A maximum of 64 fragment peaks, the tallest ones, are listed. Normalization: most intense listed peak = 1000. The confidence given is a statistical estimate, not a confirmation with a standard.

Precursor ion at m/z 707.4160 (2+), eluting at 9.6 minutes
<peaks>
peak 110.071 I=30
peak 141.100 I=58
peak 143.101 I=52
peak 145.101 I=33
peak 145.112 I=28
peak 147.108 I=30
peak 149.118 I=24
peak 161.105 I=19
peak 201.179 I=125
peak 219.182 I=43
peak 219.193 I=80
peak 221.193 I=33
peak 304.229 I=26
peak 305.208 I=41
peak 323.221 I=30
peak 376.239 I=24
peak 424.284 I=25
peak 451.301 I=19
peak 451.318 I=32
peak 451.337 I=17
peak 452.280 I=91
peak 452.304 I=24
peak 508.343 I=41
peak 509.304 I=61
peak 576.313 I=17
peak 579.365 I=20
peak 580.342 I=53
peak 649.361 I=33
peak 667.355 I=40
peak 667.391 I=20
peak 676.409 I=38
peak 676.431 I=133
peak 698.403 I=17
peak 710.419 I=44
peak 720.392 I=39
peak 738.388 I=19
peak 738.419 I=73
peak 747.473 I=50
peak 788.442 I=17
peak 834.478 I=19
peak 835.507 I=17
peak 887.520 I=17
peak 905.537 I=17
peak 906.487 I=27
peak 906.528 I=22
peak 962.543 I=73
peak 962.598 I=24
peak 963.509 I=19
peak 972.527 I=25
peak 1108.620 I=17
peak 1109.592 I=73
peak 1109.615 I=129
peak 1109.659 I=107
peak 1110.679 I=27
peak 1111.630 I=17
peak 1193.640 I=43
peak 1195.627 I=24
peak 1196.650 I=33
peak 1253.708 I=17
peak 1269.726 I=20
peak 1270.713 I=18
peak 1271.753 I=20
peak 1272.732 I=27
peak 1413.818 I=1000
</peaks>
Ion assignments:
451.318  y1 +K(itraq8)
508.343  y2 +G
676.431  y4 +PA
747.473  y5 +A
905.537  y7 +AS
962.543  y8 +G
452.280  b1 +(itraq8)-F
509.304  b2 +G
580.342  b3 +A
738.419  b5 +SA
906.487  b7 +PA
963.509  b8 +G
887.520  y7-H2O
649.361  b4-H2O
720.392  b5-H2O
424.284  a1
710.419  a5
698.403  parent-H2O++
Possible sequences:
1) (itraq8)-FGASAPAGK(itraq8), 99%
Elemental formula: C50[13C]14H104N16[15N]2O17; Calculated monoisotopic mass: 1412.8237 Da; Error: -4.4 ppm; Share of listed intensity explained: 25%; Cleavages seen: 7 of 8

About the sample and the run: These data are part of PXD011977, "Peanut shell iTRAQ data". The sample derives from Arachis hypogaea. Sample conditions: run type: fraction series; material: shell; extract: high-pH reversed-phase peptide fraction; itraq channels: mixed treatment conditions. The digest was prepared with trypsin. MS used: TripleTOF 5600.